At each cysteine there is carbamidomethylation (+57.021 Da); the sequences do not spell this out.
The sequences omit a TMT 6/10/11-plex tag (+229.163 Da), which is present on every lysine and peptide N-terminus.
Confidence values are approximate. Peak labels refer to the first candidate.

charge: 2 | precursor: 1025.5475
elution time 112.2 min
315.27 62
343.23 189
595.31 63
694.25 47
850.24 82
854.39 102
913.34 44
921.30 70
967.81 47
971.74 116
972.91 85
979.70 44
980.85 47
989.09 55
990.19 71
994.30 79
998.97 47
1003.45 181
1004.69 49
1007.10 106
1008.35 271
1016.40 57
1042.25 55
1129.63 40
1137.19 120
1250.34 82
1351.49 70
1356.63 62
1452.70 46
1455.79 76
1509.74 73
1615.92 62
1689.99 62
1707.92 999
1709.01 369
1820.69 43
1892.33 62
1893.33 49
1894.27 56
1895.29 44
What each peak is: 595.31 y4 | 694.25 y5 | 850.24 y7 | 921.30 y8 | 1008.35 y9 | 1137.19 y10 | 1250.34 y11 | 1351.49 y12 | 1452.70 y13 | 1509.74 y14 | 1707.92 y16 | 854.39 y16^2+ | 343.23 b1 | 913.34 b7 | 1042.25 b8 | 1129.63 b9 | 1356.63 b12 | 1455.79 b13 | 1615.92 b14 | 990.19 y9-18 | 315.27 a1 | 1016.40 prec-18^2+ | 1709.01 y16 M+1
Interpretation: LPTGTTLESAGVVCPYR
ID confidence: very high, 99%
Runners-up: none in contention
Elemental formula: C87[13C]4H149N22[15N]O28S
Theoretical neutral mass: 2049.0768 Da
Error: +1.8 ppm
Matched intensity: 73%
Bond coverage: 12 of 16
Source protein: DNA polymerase subunit gamma-1 (POLG, P54098)

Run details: The biological material was derived from Homo sapiens. Experimental condition: run type: fraction series; material: hiPSC-derived pancreatic endocrine cells and adult pancreatic islets (mixed in TMT pool); extract: basic pH reversed-phase peptide fraction. Proteolytic enzyme: trypsin. Spectra were acquired by CID fragmentation; the instrument was Orbitrap Fusion. Low-resolution MS/MS; allow 0.5 m/z on fragment masses.